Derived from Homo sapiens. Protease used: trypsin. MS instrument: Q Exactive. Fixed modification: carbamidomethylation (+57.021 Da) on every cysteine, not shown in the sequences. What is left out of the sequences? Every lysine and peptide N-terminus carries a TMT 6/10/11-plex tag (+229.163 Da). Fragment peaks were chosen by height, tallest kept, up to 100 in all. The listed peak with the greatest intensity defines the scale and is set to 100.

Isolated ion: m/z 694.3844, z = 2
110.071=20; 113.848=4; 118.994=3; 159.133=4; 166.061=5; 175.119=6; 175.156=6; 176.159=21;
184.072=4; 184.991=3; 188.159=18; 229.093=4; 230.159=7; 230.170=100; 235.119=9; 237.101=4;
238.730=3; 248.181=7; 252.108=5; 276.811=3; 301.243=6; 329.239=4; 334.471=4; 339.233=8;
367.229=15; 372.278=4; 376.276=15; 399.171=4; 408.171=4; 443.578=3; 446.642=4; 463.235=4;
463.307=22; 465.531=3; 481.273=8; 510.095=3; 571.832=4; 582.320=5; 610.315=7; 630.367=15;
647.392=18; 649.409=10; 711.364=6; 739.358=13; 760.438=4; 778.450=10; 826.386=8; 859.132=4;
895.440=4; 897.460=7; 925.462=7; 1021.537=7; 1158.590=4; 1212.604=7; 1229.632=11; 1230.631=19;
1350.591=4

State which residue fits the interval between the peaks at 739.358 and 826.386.
Gap: 87.028 | Match: serine (S) | Residue mass: 87.032

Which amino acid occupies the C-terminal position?
K = lysine.

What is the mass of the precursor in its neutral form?
A neutral mass of 1386.754 Da follows from (m/z − 1.00728) × 2.

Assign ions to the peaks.
230.170 -> intact tag, 463.307 -> y_2, 110.071 -> imm. H, 376.276 -> y_1, 367.229 -> b_1, 739.358 -> b_4, 649.409 -> y_4, 778.450 -> y_5, 826.386 -> b_5, 339.233 -> a_1, 481.273 -> b_2, 610.315 -> b_3, 1021.537 -> y_7, 897.460 -> a_6, 925.462 -> b_6, 711.364 -> a_4, 582.320 -> a_3, 463.235 -> b_6^2+, 760.438 -> y_5-18

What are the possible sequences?
HNEESVSK 0.99

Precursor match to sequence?
Calculated m/z 694.3827 implies an error of +2.4 ppm.

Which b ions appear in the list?
b1, b2, b3, b4, b5 and b6.